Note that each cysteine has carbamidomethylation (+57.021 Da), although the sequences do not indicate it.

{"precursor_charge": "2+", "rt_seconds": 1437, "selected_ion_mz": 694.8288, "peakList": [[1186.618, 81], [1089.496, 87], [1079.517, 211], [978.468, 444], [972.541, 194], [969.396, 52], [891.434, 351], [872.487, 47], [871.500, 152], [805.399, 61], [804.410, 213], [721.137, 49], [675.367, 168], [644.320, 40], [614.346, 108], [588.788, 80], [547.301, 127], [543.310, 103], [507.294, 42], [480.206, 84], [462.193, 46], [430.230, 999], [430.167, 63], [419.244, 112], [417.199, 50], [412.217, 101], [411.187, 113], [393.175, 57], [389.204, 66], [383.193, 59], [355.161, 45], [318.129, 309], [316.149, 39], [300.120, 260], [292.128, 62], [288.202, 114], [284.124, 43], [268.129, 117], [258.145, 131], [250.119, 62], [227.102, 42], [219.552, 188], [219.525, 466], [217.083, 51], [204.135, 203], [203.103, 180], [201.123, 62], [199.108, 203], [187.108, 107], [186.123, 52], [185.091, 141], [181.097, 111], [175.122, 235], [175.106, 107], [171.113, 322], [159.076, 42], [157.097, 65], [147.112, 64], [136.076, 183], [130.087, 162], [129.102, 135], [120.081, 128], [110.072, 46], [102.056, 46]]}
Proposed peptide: (pyro)-QTPTSSEQQMLR
Estimated confidence: 0.99
Alternative assignments: none found
Chemical formula: C56H93N17O22S; Theoretical neutral mass: 1387.6402 Da; Error: +2.1 ppm; Bond coverage: 10 of 11; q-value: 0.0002; Protein match: Rhoptry neck protein 8 (TGRH88_017600, B7UDF2)
Marked peaks:
y8 978.468
y7 891.434
y1 175.122
y6 804.410
y9 1079.517
y5 675.367
a2 185.091
y4 547.301
y2 288.202
b4 411.187
y3 419.244
b5-H2O 480.206
y10^2+ 588.788
b3-H2O 292.128
a4 383.193
b4-H2O 393.175
immonium E 102.056

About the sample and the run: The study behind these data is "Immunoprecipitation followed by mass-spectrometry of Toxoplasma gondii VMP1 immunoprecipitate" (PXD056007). The material is from Toxoplasma gondii RH. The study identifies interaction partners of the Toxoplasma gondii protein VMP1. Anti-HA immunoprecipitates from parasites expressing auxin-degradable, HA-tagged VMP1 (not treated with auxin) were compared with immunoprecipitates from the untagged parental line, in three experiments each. Sample conditions: strain: RH TIR1; material: tachyzoites grown in human foreskin fibroblasts; genotype: parental (RHTIR1); treatment: no auxin (IAA); time: 48 h post-infection; extract: anti-HA immunoprecipitate. Digestion of the proteins employed trypsin. Acquired on Q Exactive HF with HCD.